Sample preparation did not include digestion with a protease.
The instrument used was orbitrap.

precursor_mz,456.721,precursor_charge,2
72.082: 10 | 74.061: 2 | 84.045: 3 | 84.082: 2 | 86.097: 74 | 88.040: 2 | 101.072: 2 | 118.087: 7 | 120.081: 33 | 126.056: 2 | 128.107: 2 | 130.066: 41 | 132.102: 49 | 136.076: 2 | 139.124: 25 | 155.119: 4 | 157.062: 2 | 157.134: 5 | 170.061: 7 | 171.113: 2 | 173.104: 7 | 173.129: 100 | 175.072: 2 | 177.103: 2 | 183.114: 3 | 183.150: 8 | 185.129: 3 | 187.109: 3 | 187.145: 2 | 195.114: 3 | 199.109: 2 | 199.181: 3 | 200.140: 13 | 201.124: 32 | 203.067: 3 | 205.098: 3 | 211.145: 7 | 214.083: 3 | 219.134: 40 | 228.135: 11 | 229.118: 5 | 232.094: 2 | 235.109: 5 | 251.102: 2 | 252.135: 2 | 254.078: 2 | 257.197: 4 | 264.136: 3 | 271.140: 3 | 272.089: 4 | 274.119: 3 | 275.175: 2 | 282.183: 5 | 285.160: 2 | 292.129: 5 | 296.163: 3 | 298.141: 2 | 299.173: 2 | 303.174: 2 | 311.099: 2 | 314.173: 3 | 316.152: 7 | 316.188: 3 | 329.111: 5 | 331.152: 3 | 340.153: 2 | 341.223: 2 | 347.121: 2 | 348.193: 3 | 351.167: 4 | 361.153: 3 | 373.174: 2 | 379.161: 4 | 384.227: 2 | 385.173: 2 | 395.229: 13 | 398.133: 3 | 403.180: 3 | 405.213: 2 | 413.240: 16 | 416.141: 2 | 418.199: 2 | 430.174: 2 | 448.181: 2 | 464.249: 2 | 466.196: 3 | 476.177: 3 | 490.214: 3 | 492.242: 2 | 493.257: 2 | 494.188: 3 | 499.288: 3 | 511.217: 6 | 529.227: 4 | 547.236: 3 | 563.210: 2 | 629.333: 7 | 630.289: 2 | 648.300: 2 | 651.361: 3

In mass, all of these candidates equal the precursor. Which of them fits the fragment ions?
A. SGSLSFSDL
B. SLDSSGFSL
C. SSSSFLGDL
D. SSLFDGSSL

The answer is B. Matched fragment ions of the b and y series: 2 for A, 7 for B, 2 for C and 3 for D.

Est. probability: 0.99
What each peak is:
- a2, 173.129
- imm(L/I), 86.097
- y1, 132.102
- y2, 219.134
- imm(F), 120.081
- b2, 201.124
- b3, 316.152
- int. SGF, 292.129
- int. LD, 229.118
- int. FS, 235.109
- int. SSGF, 379.161
- b6-H2O, 529.227
- int. DS, 203.067
- b6, 547.236
- int. SGF-H2O, 274.119
- y3-H2O, 348.193
- b5, 490.214
- int. SSG-H2O, 214.083
- b4, 403.180
- b2-H2O, 183.114
- int. GF, 205.098
- y5-H2O, 492.242
- int. SS, 175.072
- y4-H2O, 405.213
- b4-H2O, 385.173
- int. SS-H2O, 157.062
- int. GF-CO, 177.103
- int. DSSG, 347.121
- imm(D), 88.040
- b3-H2O, 298.141
- int. SSG, 232.094